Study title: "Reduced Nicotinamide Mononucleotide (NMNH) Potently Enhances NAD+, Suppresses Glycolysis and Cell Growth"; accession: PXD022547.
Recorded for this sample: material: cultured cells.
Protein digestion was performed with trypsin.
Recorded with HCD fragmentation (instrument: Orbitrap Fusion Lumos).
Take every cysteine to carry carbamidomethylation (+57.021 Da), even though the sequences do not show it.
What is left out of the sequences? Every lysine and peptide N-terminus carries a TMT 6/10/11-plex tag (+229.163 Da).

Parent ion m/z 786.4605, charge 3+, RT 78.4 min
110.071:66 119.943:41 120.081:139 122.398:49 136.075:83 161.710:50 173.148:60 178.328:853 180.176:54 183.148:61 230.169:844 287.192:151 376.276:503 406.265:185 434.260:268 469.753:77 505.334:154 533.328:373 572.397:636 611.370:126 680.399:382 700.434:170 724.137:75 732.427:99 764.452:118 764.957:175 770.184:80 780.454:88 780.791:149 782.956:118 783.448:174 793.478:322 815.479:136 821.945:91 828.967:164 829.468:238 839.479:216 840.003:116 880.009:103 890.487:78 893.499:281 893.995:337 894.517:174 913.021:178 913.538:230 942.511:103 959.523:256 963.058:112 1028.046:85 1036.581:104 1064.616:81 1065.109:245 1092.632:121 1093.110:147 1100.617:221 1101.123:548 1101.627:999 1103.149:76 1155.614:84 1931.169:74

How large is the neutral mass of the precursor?
Taking the proton mass 1.00728 off the m/z and then multiplying by 3 gives 2356.360 Da.

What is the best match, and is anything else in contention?
GFVFITFKEEEPVK - 99%

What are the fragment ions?
y1 (376.276) | y3 (572.397) | y6 (959.523) | y8^2 (732.427) | y9^2 (782.956) | y11^2 (913.021) | b1 (287.192) | b2 (434.260) | b3 (533.328) | b4 (680.399) | b5 (793.478) | b6 (894.517) | b9^2 (764.452) | b10^2 (828.967) | b11^2 (893.499) | y6-NH3 (942.511) | a2 (406.265) | a3 (505.334) | parent-H2O^3 (780.454) | parent-NH3^3 (780.791) | immonium F (120.081) | intact tag (230.169) | b9^2 M+1 (764.957) | b10^2 M+1 (829.468) | b11^2 M+1 (893.995)

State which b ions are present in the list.
b1, b2, b3, b4, b5, b6, b9, b10 and b11.

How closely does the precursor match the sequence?
The calculated value is m/z 786.4623, and the resulting error is -2.3 ppm.

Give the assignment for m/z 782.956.
The m/z 782.956 peak is y9^2, meaning the last 9 residues (TFKEEEPVK), charge 2+.

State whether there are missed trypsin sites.
The count is 1, after K8.